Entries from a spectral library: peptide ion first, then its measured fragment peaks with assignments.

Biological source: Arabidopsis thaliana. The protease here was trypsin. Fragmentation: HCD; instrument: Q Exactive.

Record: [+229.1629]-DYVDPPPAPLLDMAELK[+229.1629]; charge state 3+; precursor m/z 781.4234
110.07 / 11; 120.08 / 13; 159.09 / 8; 183.15 / 18 int(PL-CO); 211.14 / 21 int(PL); 226.70 / 13; 226.73 / 20; 230.17 / 17 tag ion; 266.15 / 6 int(PPA); 270.14 / 8
363.20 / 10 int(PPPA); 376.27 / 36 y1; 383.23 / 9; 387.20 / 6; 410.21 / 15; 439.25 / 19 int(PLLD); 458.73 / 4; 489.36 / 25 y2; 507.26 / 4; 507.34 / 7
508.26 / 9 b2; 600.38 / 12 y3-H2O; 607.33 / 11 b3; 618.40 / 16 y3; 673.91 / 5; 676.37 / 8; 689.44 / 21 y4; 704.34 / 5 b4-H2O; 722.35 / 100 b4; 722.51 / 6
816.46 / 4; 819.41 / 20 b5; 820.46 / 11 y5; 935.50 / 13 y6; 936.52 / 4; 1049.59 / 5; 1081.62 / 5; 1082.60 / 5; 1084.56 / 11 b8; 1085.55 / 9 b8 13C
Reliability: 0.99